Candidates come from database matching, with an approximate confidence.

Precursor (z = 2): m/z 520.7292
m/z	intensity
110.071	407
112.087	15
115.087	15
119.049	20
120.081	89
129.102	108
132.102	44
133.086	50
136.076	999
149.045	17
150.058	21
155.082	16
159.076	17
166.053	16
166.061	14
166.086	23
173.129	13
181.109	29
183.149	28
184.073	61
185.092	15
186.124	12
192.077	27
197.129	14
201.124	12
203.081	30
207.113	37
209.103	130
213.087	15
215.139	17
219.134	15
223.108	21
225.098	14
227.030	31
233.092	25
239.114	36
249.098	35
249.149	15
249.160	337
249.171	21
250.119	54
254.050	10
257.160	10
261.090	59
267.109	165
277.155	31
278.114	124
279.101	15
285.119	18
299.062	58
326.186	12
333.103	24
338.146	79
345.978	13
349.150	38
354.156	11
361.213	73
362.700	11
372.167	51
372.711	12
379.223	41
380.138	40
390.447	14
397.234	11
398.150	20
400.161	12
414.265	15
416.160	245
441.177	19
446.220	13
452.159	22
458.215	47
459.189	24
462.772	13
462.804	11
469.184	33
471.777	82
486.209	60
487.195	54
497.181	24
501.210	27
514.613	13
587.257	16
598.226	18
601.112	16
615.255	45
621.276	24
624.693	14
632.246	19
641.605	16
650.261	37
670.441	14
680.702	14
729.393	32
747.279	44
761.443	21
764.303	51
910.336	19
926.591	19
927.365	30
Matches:
#1 LYNYAHEM (99%)
Modifications: none
Molecular formula: C47H65N11O14S
Monoisotopic mass: 1039.4433 Da
Precursor mass error: +0.5 ppm
Matched intensity: 65%
Bond coverage: 7 of 7
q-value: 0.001
Protein: Nck-associated protein 1 (NCKAP1, Q9Y2A7)
Protein positions: 159-166
Organism: Homo sapiens
Measured neutral mass: 1039.444 Da
Ion assignments: immonium H = 110.07; immonium Y = 136.08; y1+ = 150.06; int. AH-CO = 181.11; int. AH = 209.10; int. HE-CO = 239.11; int. HE-H2O = 249.10; a2+ = 249.16; int. YN-CO = 250.12; y2-H2O+ = 261.09; int. HE = 267.11; b2+ = 277.16; int. YN = 278.11; y2+ = 279.10; int. AHE = 338.15; int. NYA = 349.15; int. YAH = 372.17; y3-H2O+ = 398.15; y3+ = 416.16; int. YNY = 441.18; y4-H2O+ = 469.18; int. NYAH = 486.21; y4+ = 487.20; int. YAHE = 501.21; y5-H2O+ = 632.25; y5+ = 650.26; y6-NH3+ = 747.28; y6+ = 764.30; y7-NH3+ = 910.34; y7+ = 927.37

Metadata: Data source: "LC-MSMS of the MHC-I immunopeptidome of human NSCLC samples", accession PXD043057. Species sampled: Homo sapiens. Conditions of this sample: material: lung tumor tissue; clinical group: non-small cell lung carcinoma; extract: MHC class I immunoprecipitation (W6/32), eluted peptides. No protease digestion was performed before the peptides were measured. What were the spectra measured on? orbitrap.